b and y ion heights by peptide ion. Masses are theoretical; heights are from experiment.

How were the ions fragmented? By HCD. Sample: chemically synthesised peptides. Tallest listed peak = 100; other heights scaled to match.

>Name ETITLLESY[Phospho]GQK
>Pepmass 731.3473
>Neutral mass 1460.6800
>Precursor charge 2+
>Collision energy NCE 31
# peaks
147.113, 24 <y(1)> / 231.098, 9 <b(2)> / 332.193, 6 <y(3)> / 445.229, 8 <b(4)> / 575.223, 11 <y(4)> / 662.255, 43 <y(5)> /
791.297, 41 <y(6)> / 904.381, 100 <y(7)> / 1017.465, 43 <y(8)> / 1118.513, 74 <y(9)>

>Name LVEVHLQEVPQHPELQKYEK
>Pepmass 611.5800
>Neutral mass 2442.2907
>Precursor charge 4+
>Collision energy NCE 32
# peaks
147.113, 16 <y(1)> / 213.160, 43 <b(2)> / 276.155, 10 <y(2)> / 342.202, 3 <b(3)> / 439.219, 12 <y(3)> / 466.245, 6 <y(11)^3+> /
474.761, 3 <b(8)^2+> / 517.779, 40 <y(8)^2+> / 567.314, 8 <y(4)> / 578.330, 14 <b(5)> / 586.309, 22 <y(9)^2+> / 650.338, 1 <y(10)^2+> /
668.350, 64 <y(16)^3+> / 695.372, 8 <y(5)> / 698.865, 56 <y(11)^2+> / 701.372, 27 <y(17)^3+> / 705.380, 1 <b(12)^2+> / 744.387, 100 <y(18)^3+> /
748.399, 18 <y(12)^2+> / 777.409, 86 <y(19)^3+> / 808.456, 9 <y(6)> / 812.920, 16 <y(13)^2+> / 818.428, 6 <b(14)^2+> / 819.472, 3 <b(7)> /
876.949, 22 <y(14)^2+> / 933.491, 31 <y(15)^2+> / 937.499, 8 <y(7)> / 948.515, 9 <b(8)> / 1002.021, 8 <y(16)^2+> / 1003.047, 5 <b(17)^2+> /
1034.552, 79 <y(8)> / 1047.583, 4 <b(9)> / 1051.555, 3 <y(17)^2+> / 1171.611, 6 <y(9)> / 1299.669, 3 <y(10)> / 1396.722, 12 <y(11)>

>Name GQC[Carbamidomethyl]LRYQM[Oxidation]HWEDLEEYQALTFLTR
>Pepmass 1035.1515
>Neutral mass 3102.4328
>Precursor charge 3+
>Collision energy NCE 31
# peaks
175.119, 38 <y(1)> / 186.087, 16 <b(2)> / 276.167, 18 <y(2)> / 346.118, 18 <b(3)> / 389.251, 13 <y(3)> / 527.234, 7 <b(8)^2+> /
536.319, 24 <y(4)> / 595.763, 47 <b(9)^2+> / 615.303, 22 <b(5)> / 637.367, 56 <y(5)> / 688.803, 29 <b(10)^2+> / 750.451, 58 <y(6)> /
753.324, 44 <b(11)^2+> / 810.838, 100 <b(12)^2+> / 821.488, 96 <y(7)> / 867.380, 31 <b(13)^2+> / 906.425, 47 <b(7)> / 931.901, 29 <b(14)^2+> /
949.547, 87 <y(8)> / 957.468, 9 <y(15)^2+> / 996.422, 36 <b(15)^2+> / 1053.460, 42 <b(8)> / 1099.515, 11 <y(17)^2+> / 1112.610, 82 <y(9)> /
1190.519, 38 <b(9)> / 1241.652, 84 <y(10)> / 1370.695, 76 <y(11)> / 1483.779, 36 <y(12)> / 1598.806, 36 <y(13)> / 1727.849, 29 <y(14)> /
1913.928, 18 <y(15)>

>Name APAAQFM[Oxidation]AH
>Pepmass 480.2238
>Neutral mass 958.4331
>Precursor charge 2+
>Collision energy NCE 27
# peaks
156.077, 14 <y(1)> / 169.097, 28 <b(2)> / 227.114, 4 <y(2)> / 240.134, 17 <b(3)> / 311.171, 6 <b(4)> / 325.142, 1 <y(5)^2+> /
374.149, 5 <y(3)> / 396.179, 2 <y(7)^2+> / 439.230, 4 <b(5)> / 444.705, 100 <y(8)^2+> / 521.218, 16 <y(4)> / 649.276, 12 <y(5)> /
720.313, 30 <y(6)> / 733.334, 3 <b(7)> / 791.350, 41 <y(7)> / 804.371, 2 <b(8)> / 888.403, 4 <y(8)>

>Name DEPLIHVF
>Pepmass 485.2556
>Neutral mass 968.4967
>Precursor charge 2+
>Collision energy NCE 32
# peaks
166.086, 53 <y(1)> / 245.077, 45 <b(2)> / 265.155, 17 <y(2)> / 342.130, 4 <b(3)> / 363.221, 100 <y(6)^2+> / 402.214, 65 <y(3)> /
455.214, 2 <b(4)> / 515.298, 34 <y(4)> / 628.382, 36 <y(5)> / 705.357, 2 <b(6)> / 725.434, 56 <y(6)> / 804.425, 3 <b(7)>